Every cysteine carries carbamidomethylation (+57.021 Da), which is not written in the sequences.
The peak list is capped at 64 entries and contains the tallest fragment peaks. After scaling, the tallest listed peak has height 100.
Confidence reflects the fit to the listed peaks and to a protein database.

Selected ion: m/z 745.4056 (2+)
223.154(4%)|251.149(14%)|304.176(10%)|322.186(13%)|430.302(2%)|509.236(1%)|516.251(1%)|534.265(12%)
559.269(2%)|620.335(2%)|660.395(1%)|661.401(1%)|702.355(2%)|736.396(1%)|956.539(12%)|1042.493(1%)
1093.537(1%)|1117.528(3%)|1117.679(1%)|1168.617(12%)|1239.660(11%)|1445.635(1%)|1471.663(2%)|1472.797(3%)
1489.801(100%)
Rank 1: HLAPDPAQTEGLLK
Estimated probability: 99%
Runners-up: none
Intensity explained: 96%
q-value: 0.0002
Measured neutral mass: 1488.797 Da
Order not fixed by the main ion series: H1-L2, P4-D5, P6-A7, T9-E10, L12-K14
Ions assigned: 223.154: a2; 251.149: b2; 304.176: b3-H2O; 322.186: b3; 430.302: y4; 509.236: internal PDPAQ; 516.251: b5-H2O; 534.265: b5; 559.269: b11^2+; 620.335: y12^2+; 660.395: y6; 702.355: b7; 736.396: parent-H2O^2+; 956.539: y9; 1042.493: b10-H2O; 1117.528: b11; 1168.617: y11; 1239.660: y12; 1489.801: parent

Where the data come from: The sample was taken from Caulobacter vibrioides NA1000. Sample conditions: strain: NA1000; material: whole cells. Protease for the digest: trypsin. Instrument: timsTOF Pro.